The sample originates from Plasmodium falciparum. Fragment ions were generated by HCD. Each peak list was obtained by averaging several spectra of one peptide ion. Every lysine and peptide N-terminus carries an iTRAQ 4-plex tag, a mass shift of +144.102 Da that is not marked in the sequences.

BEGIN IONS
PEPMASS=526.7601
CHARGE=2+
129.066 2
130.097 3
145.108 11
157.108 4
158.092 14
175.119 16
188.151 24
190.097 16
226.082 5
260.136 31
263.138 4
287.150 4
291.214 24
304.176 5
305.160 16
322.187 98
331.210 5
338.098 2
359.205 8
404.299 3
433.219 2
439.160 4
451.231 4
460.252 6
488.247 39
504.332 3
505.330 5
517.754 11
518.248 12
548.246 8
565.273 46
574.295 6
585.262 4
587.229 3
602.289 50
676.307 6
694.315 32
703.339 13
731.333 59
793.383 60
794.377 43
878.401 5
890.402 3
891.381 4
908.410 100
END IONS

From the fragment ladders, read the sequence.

The precursor sits at m/z 526.7601 with charge 2+, so the neutral mass is 1051.506 Da.

For the y series, read from the C-terminus and start from water plus a proton (19.018):
y1 175.119: +156.101 = R
y2 322.187: +147.068 = F
y3 451.231: +129.044 = E
y4 565.273: +114.042 = N
y5 694.315: +129.042 = E
y6 793.383: +99.068 = V
Last y ion to MH+: 259.13 = D with the terminal +144.10

The b series is read from the N-terminus and starts from a proton (1.007):
b1 260.136: +259.129 = D with the terminal +144.10
b2 359.205: +99.069 = V
b3 488.247: +129.042 = E
b4 602.289: +114.042 = N
b5 731.333: +129.044 = E
b6 878.401: +147.068 = F
How far from the last b ion to MH+ minus water? 156.10 = R

The peptide matched here is DVENEFR; its mass is calculated as 1051.506 Da.

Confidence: very high
Fragment matches: cleaved tag 145.108; y1-H2O 157.108; y1-NH3 158.092; y1 175.119; b1 260.136; y2-H2O 304.176; y2-NH3 305.160; y2 322.187; a2 331.210; b2 359.205; y3-H2O 433.219; y3 451.231; a3 460.252; b3 488.247; prec-H2O^2 517.754; prec-NH3^2 518.248; y4-NH3 548.246; y4 565.273; a4 574.295; b4-NH3 585.262; b4 602.289; y5-H2O 676.307; y5 694.315; a5 703.339; b5 731.333; y6 793.383; y6 13C 794.377; b6 878.401